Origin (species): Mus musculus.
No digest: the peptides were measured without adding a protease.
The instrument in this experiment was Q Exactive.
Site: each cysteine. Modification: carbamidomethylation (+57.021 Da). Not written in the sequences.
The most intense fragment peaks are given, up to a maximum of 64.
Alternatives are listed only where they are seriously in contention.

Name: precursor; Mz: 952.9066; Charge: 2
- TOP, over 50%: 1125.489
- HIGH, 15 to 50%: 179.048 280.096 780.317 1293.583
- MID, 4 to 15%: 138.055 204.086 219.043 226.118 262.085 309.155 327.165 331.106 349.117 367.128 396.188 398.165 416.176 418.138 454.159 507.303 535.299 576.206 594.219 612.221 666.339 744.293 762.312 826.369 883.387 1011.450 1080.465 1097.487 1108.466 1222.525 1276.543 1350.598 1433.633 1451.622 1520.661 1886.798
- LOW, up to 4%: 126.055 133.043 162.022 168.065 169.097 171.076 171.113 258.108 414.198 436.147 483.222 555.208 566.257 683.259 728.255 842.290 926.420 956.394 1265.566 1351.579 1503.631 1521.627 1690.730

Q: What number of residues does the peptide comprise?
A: Residues: 19.

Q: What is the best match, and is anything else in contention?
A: AVINHMCGAGNPAGTSSTC 0.99

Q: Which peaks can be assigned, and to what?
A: 133.043: immonium C(cam), 169.097: internal PA, 171.113: b2+, 179.048: y1+, 226.118: internal PAG, 262.085: y2-H2O+, 280.096: y2+, 327.165: internal PAGT, 349.117: y3-H2O+, 367.128: y3+, 414.198: internal PAGTS, 436.147: y4-H2O+, 454.159: y4+, 507.303: a5+, 535.299: b5+, 555.208: y5+, 594.219: y6-H2O+, 612.221: y6+, 666.339: b6+, 683.259: y7+, 762.312: y8-H2O+, 780.317: y8+, 826.369: b7+, 883.387: b8+, 1011.450: b10+, 1108.466: b11-NH3+, 1125.489: b11+, 1276.543: b13-NH3+, 1293.583: b13+, 1350.598: b14+, 1433.633: b15-H2O+, 1520.661: b16-H2O+

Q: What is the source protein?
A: Pancreatic alpha-amylase 2a5 (Amy2a5, P00688), residues 112 to 130; it is shared, with other genes numbering 2.